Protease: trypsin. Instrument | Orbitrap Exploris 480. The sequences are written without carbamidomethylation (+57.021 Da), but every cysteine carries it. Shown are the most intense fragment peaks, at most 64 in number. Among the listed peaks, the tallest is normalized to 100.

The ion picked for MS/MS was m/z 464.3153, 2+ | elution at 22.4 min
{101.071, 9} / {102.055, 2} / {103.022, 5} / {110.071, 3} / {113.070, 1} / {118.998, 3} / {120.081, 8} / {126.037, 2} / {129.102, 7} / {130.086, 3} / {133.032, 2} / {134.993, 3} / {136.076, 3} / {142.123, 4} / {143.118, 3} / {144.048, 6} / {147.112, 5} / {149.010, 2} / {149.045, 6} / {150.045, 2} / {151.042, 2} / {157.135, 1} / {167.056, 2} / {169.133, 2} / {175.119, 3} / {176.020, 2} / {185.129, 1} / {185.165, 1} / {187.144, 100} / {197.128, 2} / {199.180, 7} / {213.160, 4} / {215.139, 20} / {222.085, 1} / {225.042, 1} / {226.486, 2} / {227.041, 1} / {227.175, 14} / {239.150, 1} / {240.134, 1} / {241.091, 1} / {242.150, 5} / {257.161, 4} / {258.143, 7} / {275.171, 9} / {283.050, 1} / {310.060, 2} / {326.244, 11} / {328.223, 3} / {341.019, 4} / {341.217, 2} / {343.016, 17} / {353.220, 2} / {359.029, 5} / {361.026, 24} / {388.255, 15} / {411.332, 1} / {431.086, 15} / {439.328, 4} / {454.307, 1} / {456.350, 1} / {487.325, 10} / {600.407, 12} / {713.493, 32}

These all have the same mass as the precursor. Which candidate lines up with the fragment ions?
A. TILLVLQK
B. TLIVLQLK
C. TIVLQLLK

Candidate A, TILLVLQK.

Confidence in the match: 99%
Marked peaks: [(101.071, "imm. Q"), (129.102, "y_1-H2O"), (130.086, "y_1-NH3"), (147.112, "y_1"), (185.165, "LV-CO internal"), (187.144, "a_2"), (197.128, "b_2-H2O"), (199.180, "IL-CO internal"), (213.160, "LV internal"), (215.139, "b_2"), (227.175, "IL internal"), (242.150, "LQ internal"), (257.161, "y_2-H2O"), (258.143, "y_2-NH3"), (275.171, "y_2"), (326.244, "LLV internal"), (328.223, "b_3"), (341.217, "VLQ internal"), (388.255, "y_3"), (439.328, "ILLV internal"), (487.325, "y_4"), (600.407, "y_5"), (713.493, "y_6")]